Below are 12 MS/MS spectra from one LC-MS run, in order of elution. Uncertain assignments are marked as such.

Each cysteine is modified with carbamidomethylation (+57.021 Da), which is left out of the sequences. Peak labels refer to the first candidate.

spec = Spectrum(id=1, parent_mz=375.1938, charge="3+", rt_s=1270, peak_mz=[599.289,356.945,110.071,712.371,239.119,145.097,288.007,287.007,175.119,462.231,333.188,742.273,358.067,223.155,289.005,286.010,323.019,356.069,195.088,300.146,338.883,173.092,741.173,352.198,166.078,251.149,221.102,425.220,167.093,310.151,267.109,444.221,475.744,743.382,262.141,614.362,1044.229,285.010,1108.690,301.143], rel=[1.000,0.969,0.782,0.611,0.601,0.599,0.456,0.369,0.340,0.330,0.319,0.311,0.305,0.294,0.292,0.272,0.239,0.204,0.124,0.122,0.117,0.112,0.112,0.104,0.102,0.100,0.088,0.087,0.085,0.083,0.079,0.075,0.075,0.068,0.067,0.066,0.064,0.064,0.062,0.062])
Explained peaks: 175.119 y1 | 333.188 y3 | 462.231 y4 | 599.289 y5 | 300.146 y5²⁺ | 712.371 y6 | 425.220 y7²⁺ | 475.744 y8²⁺ | 173.092 b2 | 444.221 y4-H2O | 145.097 a2 | 223.155 int HI-CO | 251.149 int HI | 267.109 int HE | 310.151 int ATH | 352.198 int THI | 110.071 Imm-H
Possible sequences:
1. TATHIHESAR with an M+1 precursor (99%)
PTMs: none | Theoretical neutral mass: 1121.5578 Da

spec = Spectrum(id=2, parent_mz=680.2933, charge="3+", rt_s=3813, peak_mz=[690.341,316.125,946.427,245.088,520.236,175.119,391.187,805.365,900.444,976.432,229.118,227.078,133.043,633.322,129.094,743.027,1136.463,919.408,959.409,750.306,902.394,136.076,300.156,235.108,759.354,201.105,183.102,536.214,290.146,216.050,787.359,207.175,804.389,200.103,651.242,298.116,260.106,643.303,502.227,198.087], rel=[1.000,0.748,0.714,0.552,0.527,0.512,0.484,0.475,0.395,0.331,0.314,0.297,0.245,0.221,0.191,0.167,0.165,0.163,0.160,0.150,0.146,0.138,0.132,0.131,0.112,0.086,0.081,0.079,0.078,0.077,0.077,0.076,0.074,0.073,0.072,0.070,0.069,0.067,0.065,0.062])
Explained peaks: 175.119 y1 | 290.146 y2 | 520.236 y4 | 633.322 y5 | 690.341 y6 | 805.365 y7 | 919.408 y8 | 976.432 y9 | 1136.463 y10 | 229.118 b2 | 300.156 b3 | 643.303 b6 | 902.394 b8 | 502.227 y4-H2O | 787.359 y7-H2O | 959.409 y9-NH3 | 200.103 int AQ | 260.106 int MQ | 133.043 Imm-C(cam)
Possible sequences:
1. LDAQNTMQCGNN(+0.98)GLETDR with an M+1 precursor (85%)
2. LDAQNTMQCGN(+0.98)NGLETDR with an M+1 precursor (5%)
PTMs: deamidation on N12 | Theoretical neutral mass: 2036.8528 Da

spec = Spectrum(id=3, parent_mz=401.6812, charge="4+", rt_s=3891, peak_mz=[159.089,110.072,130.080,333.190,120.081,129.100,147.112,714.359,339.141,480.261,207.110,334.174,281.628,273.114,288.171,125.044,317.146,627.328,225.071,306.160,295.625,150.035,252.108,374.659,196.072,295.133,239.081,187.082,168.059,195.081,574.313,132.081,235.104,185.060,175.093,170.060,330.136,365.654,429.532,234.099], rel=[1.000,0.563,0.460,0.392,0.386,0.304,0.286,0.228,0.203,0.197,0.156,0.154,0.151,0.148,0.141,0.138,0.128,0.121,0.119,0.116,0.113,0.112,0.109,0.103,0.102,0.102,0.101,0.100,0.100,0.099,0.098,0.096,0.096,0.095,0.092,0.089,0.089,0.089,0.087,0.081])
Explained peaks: 147.112 y1 | 333.190 y2 | 480.261 y3 | 627.328 y4 | 714.359 y5 | 252.108 int NH | 339.141 int HSN | 110.072 Imm-H | 120.081 Imm-F | 159.089 Imm-W
Possible sequences:
1. NN(+0.98)AGGHSNHSFFWK (35%)
2. N(+0.98)NAGGHSNHSFFWK (25%)
3. NNAGGHSN(+0.98)HSFFWK (10%)
4. none of these (30%)

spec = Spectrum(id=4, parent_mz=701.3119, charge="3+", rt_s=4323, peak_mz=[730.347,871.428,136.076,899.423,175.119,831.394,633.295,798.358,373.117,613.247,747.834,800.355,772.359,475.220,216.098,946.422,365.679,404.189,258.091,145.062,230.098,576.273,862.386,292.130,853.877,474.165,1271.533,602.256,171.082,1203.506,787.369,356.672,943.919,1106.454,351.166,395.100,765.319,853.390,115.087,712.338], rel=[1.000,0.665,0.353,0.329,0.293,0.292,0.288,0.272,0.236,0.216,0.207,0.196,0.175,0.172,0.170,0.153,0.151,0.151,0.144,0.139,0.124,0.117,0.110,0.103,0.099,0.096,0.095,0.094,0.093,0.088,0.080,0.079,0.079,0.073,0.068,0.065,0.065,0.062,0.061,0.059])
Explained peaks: no ion series assigned
Possible sequences: unidentified

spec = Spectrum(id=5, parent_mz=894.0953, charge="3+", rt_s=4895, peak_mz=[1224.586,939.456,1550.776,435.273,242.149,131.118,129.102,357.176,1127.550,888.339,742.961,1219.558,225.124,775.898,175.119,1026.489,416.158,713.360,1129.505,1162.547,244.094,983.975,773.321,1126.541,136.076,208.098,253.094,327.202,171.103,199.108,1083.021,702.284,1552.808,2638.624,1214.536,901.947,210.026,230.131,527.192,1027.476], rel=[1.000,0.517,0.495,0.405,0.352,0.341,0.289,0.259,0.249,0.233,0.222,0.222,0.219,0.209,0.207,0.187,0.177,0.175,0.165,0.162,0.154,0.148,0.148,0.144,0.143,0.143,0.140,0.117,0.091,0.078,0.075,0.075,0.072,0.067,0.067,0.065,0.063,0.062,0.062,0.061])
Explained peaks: 175.119 y1 | 435.273 y3 | 713.360 y5 | 939.456 y7 | 1026.489 y8 | 1127.550 y9 | 1224.586 y10 | 1550.776 y13 | 775.898 y13²⁺ | 901.947 y15²⁺ | 1083.021 y18²⁺ | 1126.541 y19²⁺ | 1219.558 y21²⁺ | 242.149 b2 | 357.176 b3 | 1129.505 b10 | 983.975 b18²⁺ | 225.124 b2-NH3 | 199.108 int PT | 244.094 int QD | 253.094 int HD | 327.202 int PTK | 416.158 int YHD | 136.076 Imm-Y
Possible sequences:
1. LQDASAQYHDPTKPTSPEYDLFR with an M+1 precursor (99%)
PTMs: none | Theoretical neutral mass: 2678.2613 Da

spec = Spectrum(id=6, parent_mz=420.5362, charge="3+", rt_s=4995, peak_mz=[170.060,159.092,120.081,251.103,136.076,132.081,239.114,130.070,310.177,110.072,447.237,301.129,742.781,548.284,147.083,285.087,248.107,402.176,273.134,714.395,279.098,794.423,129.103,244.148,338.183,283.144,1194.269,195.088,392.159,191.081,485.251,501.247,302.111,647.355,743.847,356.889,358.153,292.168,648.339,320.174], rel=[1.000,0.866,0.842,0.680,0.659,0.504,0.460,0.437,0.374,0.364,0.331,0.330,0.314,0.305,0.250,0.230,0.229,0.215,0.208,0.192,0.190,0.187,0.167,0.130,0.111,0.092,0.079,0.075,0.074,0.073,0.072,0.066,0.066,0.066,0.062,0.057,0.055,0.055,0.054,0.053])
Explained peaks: 310.177 y2 | 447.237 y3 | 548.284 y4 | 647.355 y5 | 794.423 y6 | 302.111 b2 | 129.103 y1-H2O | 292.168 y2-H2O | 320.174 int VTH-H2O | 338.183 int VTH | 402.176 int THY | 485.251 int FVTH | 501.247 int VTHY | 110.072 Imm-H | 120.081 Imm-F | 136.076 Imm-Y | 159.092 Imm-W
Possible sequences:
1. WDYFVTHYK with an M+1 precursor (99%)
PTMs: none | Theoretical neutral mass: 1257.5819 Da

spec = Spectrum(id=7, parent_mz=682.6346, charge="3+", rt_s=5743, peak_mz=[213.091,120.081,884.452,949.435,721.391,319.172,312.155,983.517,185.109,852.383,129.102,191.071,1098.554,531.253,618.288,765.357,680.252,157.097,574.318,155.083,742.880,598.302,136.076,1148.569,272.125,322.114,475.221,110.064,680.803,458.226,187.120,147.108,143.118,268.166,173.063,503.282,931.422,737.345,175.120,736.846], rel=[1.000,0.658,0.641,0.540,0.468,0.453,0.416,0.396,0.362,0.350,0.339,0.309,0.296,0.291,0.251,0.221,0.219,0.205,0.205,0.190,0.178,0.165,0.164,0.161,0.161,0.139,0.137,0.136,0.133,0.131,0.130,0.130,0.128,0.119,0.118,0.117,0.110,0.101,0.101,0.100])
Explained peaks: 175.120 y1 | 319.172 y3 | 531.253 y5 | 618.288 y6 | 765.357 y7 | 852.383 y8 | 949.435 y9 | 475.221 y9²⁺ | 931.422 y9-H2O | 120.081 Imm-F
Possible sequences:
1. LTEGTMSDNFPSFSPDGSR with an M+1 precursor (90%)
PTMs: none | Theoretical neutral mass: 2043.8844 Da

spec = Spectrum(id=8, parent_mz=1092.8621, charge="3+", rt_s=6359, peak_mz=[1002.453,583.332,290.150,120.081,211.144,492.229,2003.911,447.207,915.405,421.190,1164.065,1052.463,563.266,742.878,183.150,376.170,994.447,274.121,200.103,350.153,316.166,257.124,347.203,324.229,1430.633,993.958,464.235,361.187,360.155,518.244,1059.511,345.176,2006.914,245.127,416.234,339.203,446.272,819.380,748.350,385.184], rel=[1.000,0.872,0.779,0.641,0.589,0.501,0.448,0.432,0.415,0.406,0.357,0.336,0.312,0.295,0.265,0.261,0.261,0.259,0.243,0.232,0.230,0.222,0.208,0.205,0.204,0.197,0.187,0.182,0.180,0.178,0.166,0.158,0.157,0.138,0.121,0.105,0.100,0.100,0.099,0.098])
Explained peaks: 347.203 y3 | 446.272 y4 | 583.332 y5 | 915.405 y8 | 1052.463 y9 | 1430.633 y12 | 2003.911 y17 | 1002.453 y17²⁺ | 1164.065 y20²⁺ | 290.150 b3 | 421.190 b4 | 492.229 b5 | 563.266 b6 | 748.350 b8 | 819.380 b9 | 464.235 a5 | 183.150 int PL-CO | 200.103 int AQ | 211.144 int PL | 245.127 int PF | 257.124 int AQG | 274.121 int MAA | 324.229 int PLI | 339.203 int QPL | 350.153 int AFM | 360.155 int PFD | 385.184 int QGAQ | 120.081 Imm-F
Possible sequences:
1. AAFMAAQGAQPLIPFDTLNTYHGCDHVATR with an M+3 precursor (90%)
PTMs: only the fixed ones | Theoretical neutral mass: 3272.5495 Da

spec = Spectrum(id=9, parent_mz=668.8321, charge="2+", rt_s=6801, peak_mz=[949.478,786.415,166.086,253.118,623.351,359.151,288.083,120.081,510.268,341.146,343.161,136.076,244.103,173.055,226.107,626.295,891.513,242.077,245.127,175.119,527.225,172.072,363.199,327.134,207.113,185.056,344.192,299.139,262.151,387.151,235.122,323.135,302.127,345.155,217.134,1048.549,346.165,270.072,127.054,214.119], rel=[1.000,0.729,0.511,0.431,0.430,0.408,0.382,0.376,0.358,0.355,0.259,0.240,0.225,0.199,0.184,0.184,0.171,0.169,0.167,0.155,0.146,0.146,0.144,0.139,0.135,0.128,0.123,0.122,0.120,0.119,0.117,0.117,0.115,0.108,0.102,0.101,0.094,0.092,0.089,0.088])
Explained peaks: 175.119 y1 | 262.151 y2 | 363.199 y3 | 510.268 y4 | 623.351 y5 | 786.415 y6 | 949.478 y7 | 1048.549 y8 | 245.127 y2-NH3 | 270.072 b3-NH3 | 173.055 int N(+0.98)G | 299.139 int YY-CO | 327.134 int YY | 120.081 Imm-F | 136.076 Imm-Y
Possible sequences:
1. NN(+0.98)GVYYLFTSR with an M+2 precursor (75%)
2. N(+0.98)NGVYYLFTSR with an M+2 precursor (10%)
3. none of these (15%)

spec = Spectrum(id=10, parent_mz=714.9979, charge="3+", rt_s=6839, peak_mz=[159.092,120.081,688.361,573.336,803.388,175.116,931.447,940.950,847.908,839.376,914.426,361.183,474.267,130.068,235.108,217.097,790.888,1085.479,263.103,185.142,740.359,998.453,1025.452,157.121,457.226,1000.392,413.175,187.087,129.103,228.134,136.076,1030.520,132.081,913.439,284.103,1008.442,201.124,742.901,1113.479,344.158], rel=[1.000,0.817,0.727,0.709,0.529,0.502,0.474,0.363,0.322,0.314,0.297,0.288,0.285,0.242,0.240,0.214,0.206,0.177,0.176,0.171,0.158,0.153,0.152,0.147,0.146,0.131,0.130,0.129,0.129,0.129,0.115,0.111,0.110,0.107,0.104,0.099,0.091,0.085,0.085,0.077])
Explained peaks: no ion series assigned
Possible sequences: unidentified

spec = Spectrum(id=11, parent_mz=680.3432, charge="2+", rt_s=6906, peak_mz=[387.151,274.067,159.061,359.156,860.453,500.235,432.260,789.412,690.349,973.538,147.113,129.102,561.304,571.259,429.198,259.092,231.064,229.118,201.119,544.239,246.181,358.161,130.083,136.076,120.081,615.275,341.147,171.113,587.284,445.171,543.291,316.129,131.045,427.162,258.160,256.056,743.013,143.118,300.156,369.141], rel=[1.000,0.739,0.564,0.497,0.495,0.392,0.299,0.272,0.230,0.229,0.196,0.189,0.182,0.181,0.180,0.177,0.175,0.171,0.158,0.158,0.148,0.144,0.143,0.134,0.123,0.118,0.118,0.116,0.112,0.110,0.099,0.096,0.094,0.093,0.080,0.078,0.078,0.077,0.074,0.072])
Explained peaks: 147.113 y1 | 246.181 y2 | 432.260 y3 | 561.304 y4 | 690.349 y5 | 789.412 y6 | 860.453 y7 | 973.538 y8 | 274.067 b2 | 387.151 b3 | 500.235 b4 | 129.102 y1-H2O | 543.291 y4-H2O | 256.056 b2-H2O | 369.141 b3-H2O | 131.045 a1 | 359.156 a3 | 143.118 int AV-CO | 171.113 int AV | 229.118 int DL | 259.092 int EE | 300.156 int AVE | 316.129 int EW | 358.161 int VEE | 427.162 int EEW-H2O | 429.198 int AVEE | 445.171 int EEW | 544.239 int VEEW
Possible sequences:
1. (+43.01)-DDLLAVEEWVK (85%)
2. none of these (15%)
PTMs: carbamylation on the N-terminus | Theoretical neutral mass: 1358.6718 Da

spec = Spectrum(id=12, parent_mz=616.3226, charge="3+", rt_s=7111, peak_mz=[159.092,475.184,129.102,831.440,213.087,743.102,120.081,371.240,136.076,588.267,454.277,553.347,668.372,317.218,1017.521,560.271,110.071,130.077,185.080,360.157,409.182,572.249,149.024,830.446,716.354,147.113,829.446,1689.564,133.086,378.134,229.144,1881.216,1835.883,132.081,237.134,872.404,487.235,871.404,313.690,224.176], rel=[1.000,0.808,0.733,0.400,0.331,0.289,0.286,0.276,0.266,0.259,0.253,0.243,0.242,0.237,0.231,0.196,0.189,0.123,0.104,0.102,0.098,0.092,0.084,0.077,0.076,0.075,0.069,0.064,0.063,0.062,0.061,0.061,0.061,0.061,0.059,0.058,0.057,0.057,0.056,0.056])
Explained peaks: 147.113 y1 | 317.218 y3 | 454.277 y4 | 553.347 y5 | 668.372 y6 | 831.440 y7 | 1017.521 y8 | 716.354 b6 | 829.446 b7 | 129.102 y1-H2O | 224.176 b2-H2O | 213.087 int PD | 237.134 int VH | 360.157 int PDF | 409.182 int DVHG | 475.184 int PDFD | 588.267 int PDFDI | 110.071 Imm-H | 120.081 Imm-F | 136.076 Imm-Y | 159.092 Imm-W | 830.446 b7 13C
Possible sequences:
1. KLPDFDIWYDVHGIK with an M+1 precursor (99%)
PTMs: none | Theoretical neutral mass: 1844.9461 Da

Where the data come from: Species of origin: Cercospora armoraciae. The sample: material: hyphal exudate droplets; medium: potato dextrose agar; time: 20 days growth. Protease for the digest: trypsin. Acquisition instrument: Orbitrap Fusion Lumos.